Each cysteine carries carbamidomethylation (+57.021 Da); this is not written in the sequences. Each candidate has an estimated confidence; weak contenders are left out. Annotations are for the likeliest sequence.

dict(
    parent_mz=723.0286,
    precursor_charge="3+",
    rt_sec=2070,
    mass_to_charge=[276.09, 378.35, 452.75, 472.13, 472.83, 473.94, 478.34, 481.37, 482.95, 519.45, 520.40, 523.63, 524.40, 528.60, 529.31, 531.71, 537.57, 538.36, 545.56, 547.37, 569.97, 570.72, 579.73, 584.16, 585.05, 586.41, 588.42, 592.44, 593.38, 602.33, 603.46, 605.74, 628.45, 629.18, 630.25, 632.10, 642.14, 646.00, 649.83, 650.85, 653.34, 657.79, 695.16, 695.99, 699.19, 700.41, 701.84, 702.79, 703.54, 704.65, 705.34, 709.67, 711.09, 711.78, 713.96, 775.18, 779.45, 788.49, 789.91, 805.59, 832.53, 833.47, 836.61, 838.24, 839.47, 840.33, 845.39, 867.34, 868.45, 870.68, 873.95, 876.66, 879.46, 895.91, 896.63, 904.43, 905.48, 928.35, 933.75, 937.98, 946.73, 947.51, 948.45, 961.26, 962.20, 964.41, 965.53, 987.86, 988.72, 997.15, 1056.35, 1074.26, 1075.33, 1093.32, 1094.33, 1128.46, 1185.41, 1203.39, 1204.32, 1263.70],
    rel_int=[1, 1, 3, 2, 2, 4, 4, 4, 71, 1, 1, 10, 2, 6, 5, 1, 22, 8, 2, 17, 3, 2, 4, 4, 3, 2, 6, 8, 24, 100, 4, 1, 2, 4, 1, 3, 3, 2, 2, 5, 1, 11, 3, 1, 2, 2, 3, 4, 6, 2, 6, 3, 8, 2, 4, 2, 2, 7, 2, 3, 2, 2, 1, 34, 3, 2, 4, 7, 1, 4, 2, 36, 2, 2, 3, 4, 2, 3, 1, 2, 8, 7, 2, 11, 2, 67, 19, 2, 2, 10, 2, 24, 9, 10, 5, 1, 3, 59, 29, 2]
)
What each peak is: y7 at 867.34, y8 +P at 964.41, y8++ at 482.95, y9 +E at 1093.32, y9++ at 547.37, y15++ at 895.91, y16++ +T at 946.73, b6 at 775.18, b7 +E at 904.43, b8 +G at 961.26, b9 +I at 1074.26, b9++ at 537.57, b10 +E at 1203.39, b10++ at 602.33, b11++ +P at 650.85, b14++ +FQN at 845.39, b17++ +GFV at 997.15, b5-NH3 at 629.18, b10-H2O at 1185.41, b10-H2O++ at 593.38, b5-NH3 isotope at 630.25, y7 isotope at 868.45, b7 isotope at 905.48, b8 isotope at 962.20, y8 isotope at 965.53, b9 isotope at 1075.33, y9 isotope at 1094.33, b10 isotope at 1204.32
Match: M(+15.99)QTLREEGIEPFQNGFVR
Probability correct: 0.99
Alternatives: none
Molecular formula: C94H147N27O30S
Theoretical neutral mass: 2166.0528 Da
Mass error: +5.2 ppm
Explained intensity: 64%
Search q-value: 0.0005
Source protein: Lysine--tRNA ligase (lysS, A0A2T5IPC8)
Protein positions: 21-38

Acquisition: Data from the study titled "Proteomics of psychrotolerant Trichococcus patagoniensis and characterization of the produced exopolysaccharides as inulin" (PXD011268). Sample: Trichococcus patagoniensis. Recorded for this sample: strain: DSM 18806T; material: cells; treatment: growth at 30 °C; extract: French press lysate, in-gel tryptic digest; fraction: gel slice b. Proteolysis was carried out with trypsin. Run on LTQ Orbitrap, fragmented with CID. Low-resolution MS/MS; allow 0.5 m/z on fragment masses.